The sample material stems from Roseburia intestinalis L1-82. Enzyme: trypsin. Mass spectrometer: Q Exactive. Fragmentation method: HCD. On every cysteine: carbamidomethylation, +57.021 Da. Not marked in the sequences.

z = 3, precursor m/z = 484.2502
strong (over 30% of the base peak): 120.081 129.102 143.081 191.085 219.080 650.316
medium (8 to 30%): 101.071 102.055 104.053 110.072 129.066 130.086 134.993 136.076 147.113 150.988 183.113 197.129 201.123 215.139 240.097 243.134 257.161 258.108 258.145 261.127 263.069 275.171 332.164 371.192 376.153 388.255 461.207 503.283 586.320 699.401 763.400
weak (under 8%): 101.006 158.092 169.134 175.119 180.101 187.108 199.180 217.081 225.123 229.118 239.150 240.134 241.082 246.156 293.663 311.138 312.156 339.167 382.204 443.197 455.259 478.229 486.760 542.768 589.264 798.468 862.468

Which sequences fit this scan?
#1 SMLEQVLM[Oxidation]DIQK	0.99

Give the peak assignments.
immonium Q (101.071); immonium E (102.055); immonium M (104.053); y1-H2O (129.102); y1-NH3 (130.086); y1 (147.113); a2 (191.085); b2 (219.080); y2-H2O (257.161); y2-NH3 (258.145); y2 (275.171); b3 (332.164); int(LEQ) (371.192); int(LM[Oxidation]D) (376.153); y6 2+ (382.204); y3 (388.255); b4-H2O (443.197); b4 (461.207); y8-H2O 2+ (486.760); y4 (503.283); y5-CH4SO (586.320); b5 (589.264); y5 (650.316); y6-CH4SO (699.401); y6 (763.400); y7-CH4SO (798.468); y7 (862.468)

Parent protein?
UDP-glucose 4-epimerase (galE, C7GG02), residues 169 to 180 (other genes whose proteins hold it: 1).

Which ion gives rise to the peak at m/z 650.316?
Identity of m/z 650.316: y5 - the last 5 residues (MDIQK), charge 1+.

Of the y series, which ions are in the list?
y1, y2, y3, y4, y5, y6 and y7.